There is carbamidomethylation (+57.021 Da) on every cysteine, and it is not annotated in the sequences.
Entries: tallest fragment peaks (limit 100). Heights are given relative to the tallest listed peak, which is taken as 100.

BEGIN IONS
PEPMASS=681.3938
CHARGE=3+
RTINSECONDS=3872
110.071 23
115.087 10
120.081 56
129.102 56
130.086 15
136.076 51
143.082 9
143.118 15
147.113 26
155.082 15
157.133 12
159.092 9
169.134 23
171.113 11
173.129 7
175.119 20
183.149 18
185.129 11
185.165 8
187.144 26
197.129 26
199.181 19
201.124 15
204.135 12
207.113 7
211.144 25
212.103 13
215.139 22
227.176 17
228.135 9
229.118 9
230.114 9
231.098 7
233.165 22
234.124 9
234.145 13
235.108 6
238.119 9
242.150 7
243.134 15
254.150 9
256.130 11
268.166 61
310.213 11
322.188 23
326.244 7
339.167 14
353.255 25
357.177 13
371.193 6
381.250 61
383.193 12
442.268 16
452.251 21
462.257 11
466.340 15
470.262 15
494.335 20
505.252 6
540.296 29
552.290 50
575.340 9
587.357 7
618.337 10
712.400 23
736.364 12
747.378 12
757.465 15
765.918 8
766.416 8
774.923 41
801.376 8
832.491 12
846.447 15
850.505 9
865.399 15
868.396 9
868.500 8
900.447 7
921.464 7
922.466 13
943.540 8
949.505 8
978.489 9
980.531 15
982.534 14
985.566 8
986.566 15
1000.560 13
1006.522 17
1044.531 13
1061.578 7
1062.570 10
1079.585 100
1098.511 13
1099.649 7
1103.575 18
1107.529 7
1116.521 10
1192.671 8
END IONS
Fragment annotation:
ion	m/z
y1 +K	147.113
y2 +S	234.145
y4 +EV	462.257
y5 +I	575.340
y6 +H	712.400
y9 +NGV	982.534
y10 +P	1079.585
y10^2+	540.296
y11 +L	1192.671
y15^2+	774.923
b2 +IP	211.144
b3 +V	310.213
b4 +A	381.250
b5 +L	494.335
b9	850.505
y1-18	129.102
y1-17	130.086
y10-18	1061.578
y15-18^2+	765.918
y15-17^2+	766.416
b9-18	832.491
a2	183.149
a4	353.255
a5	466.340
int(PGT-18)	238.119
int(PGT)	256.130
int(PVA)	268.166
int(PGTT)	357.177
int(PGTTL)	470.262
int(PNGVH)	505.252
int(PNGVHI)	618.337
imm H	110.071
ID: IPVALPGTTLPNGVHIEVSK
ID confidence: very strong
Other possibilities: none
Modified residues: none; Chemical formula: C93H156N24O27; Calculated mass: 2041.1572 Da; Intensity explained: 42%; Bonds covered: 12 of 19

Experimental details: Digested with trypsin. Mass spectrometer: Orbitrap Exploris 480. Fragmentation method: HCD.